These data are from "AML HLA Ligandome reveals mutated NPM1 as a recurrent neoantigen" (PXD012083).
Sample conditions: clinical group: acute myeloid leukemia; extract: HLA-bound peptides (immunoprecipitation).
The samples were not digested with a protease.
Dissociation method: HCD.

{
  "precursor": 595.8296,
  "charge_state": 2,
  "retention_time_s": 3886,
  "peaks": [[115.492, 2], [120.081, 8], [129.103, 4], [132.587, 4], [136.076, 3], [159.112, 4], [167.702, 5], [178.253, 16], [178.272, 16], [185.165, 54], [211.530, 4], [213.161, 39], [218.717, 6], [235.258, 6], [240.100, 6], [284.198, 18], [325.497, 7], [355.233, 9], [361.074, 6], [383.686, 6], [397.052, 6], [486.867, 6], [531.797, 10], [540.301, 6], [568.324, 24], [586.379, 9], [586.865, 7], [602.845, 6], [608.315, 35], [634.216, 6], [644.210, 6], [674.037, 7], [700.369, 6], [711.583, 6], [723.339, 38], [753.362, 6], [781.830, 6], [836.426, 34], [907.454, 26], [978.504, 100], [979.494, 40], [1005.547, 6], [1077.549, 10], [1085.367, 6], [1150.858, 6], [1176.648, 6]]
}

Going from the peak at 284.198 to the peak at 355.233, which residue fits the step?
The gap is 71.035, which matches alanine (A), residue mass 71.037.

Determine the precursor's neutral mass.
A neutral mass of 1189.645 Da follows from (m/z − 1.00728) × 2.

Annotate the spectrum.
978.50  y9
185.17  a2
213.16  b2
723.34  y6
608.32  y5
836.43  y7
907.45  y8
284.20  b3
1077.55  y10
355.23  b4
120.08  imm(F)

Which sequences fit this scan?
IVAALDGTFQR
Assignment confidence: high, 98%